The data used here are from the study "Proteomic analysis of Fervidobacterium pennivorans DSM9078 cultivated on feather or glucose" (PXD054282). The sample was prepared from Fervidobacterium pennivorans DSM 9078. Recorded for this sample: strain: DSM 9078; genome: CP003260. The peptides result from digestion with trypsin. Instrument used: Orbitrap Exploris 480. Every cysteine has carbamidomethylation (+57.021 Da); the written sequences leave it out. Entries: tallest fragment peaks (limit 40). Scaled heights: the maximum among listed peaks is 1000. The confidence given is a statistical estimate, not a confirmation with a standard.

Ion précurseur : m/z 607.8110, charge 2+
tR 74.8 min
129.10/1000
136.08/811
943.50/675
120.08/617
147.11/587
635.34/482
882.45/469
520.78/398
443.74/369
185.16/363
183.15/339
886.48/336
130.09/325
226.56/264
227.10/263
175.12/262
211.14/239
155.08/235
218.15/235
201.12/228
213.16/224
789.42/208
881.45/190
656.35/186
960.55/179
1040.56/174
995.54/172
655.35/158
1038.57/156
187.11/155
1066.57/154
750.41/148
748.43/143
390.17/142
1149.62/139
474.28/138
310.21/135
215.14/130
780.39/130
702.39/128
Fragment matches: [(175.12, "y1+"), (443.74, "y7++"), (474.28, "y3+"), (520.78, "y9++"), (702.39, "y5+"), (789.42, "y6+"), (886.48, "y7+"), (943.50, "y8+"), (1040.56, "y9+")]
Proposed sequence: SSPGPSLDWLR
Posterior probability: 0.99
Competing matches: none
Calculated mass: 1213.6091 Da | Observed mass: 1213.607 Da | Stretches of unproven order: L7-D8, W9-L10